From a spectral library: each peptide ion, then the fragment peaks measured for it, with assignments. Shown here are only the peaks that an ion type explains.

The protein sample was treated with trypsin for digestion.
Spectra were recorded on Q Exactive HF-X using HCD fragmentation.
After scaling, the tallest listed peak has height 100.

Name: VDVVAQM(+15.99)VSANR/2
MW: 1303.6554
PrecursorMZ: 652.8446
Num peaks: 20
101.073 17 Imm-Q
175.121 11 y1+
187.110 15 a2+
215.106 49 b2+
286.180 15 a3+
289.166 10 y2+
314.175 100 b3+
360.203 16 y3+
413.247 12 b4+
447.237 40 y4+
546.306 26 y5+
629.344 11 y6-CH4SO+
643.844 10 precursor-H2O++
693.345 29 y6+
757.406 22 y7-CH4SO+
821.404 37 y7+
828.443 44 y8-CH4SO+
892.441 87 y8+
927.518 19 y9-CH4SO+
991.512 33 y9+
ID confidence: 99%

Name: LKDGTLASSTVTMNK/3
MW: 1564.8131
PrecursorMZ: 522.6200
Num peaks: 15
129.104 100 y1-H2O+
130.088 17 y1-NH3+
147.115 40 y1+
244.133 9 y2-NH3+
261.159 19 y2+
392.201 15 y3+
493.250 42 y4+
515.289 9 b5+
592.321 26 y5+
628.377 12 b6+
662.834 8 y13++
693.371 18 y6+
699.414 10 b7+
780.403 13 y7+
867.436 16 y8+
ID confidence: 99%

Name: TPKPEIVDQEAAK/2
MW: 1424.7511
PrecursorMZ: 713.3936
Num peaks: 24
129.104 70 y1-H2O+
130.089 5 y1-NH3+
147.115 14 y1+
171.115 22 a2+
199.111 24 b2+
200.142 12 y2-H2O+
218.153 10 y2+
226.158 39 internal-PK
289.191 10 y3+
309.197 9 b3-H2O+
327.207 46 b3+
546.297 16 y5+
550.290 10 y10++
569.305 5 b10++
614.342 75 y11++
661.328 7 y6+
662.866 11 y12++
760.395 7 y7+
873.479 7 y8+
880.497 6 b8+
1002.518 7 y9+
1099.578 100 y10+
1227.682 9 y11+
1279.668 4 b12+
ID confidence: 99%